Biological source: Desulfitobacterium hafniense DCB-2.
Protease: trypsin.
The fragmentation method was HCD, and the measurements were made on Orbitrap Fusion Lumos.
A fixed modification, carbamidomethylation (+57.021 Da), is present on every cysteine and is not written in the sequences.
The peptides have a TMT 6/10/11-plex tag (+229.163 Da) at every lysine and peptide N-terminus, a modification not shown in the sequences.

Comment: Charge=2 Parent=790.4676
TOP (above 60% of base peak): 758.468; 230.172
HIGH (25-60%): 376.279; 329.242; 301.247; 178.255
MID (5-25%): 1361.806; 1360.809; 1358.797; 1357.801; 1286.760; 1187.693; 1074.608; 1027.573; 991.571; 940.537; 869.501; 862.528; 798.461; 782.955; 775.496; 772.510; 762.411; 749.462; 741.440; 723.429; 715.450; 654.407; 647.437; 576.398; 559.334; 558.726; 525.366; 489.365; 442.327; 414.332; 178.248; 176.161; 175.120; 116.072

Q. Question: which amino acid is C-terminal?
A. Lysine (K).

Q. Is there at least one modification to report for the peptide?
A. Yes. Modification list: oxidation on M3.

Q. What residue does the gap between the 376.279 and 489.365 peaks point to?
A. Taking the difference yields 113.086, in agreement with leucine or isoleucine (L/I), residue mass 113.084.

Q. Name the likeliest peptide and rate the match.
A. VLM(ox)ESGAASLK (prob. 0.99)

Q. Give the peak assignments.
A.
m/z 376.279: y1
m/z 489.365: y2
m/z 576.398: y3
m/z 647.437: y4
m/z 775.496: y6
m/z 862.528: y7
m/z 991.571: y8
m/z 329.242: b1
m/z 442.327: b2
m/z 758.468: y6-17
m/z 1074.608: y9-64
m/z 1187.693: y10-64
m/z 525.366: b3-64
m/z 654.407: b4-64
m/z 741.440: b5-64
m/z 798.461: b6-64
m/z 869.501: b7-64
m/z 940.537: b8-64
m/z 1027.573: b9-64
m/z 301.247: a1
m/z 414.332: a2
m/z 230.172: whole tag

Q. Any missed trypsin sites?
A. No missed cleavages.

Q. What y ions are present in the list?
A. y1, y2, y3, y4, y6, y7 and y8.

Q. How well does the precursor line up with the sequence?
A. Theoretical m/z 790.4601; mass error +9.5 ppm.

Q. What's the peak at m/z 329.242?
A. The signal at m/z 329.242 corresponds to b1, namely the first residue (V), charge 1+.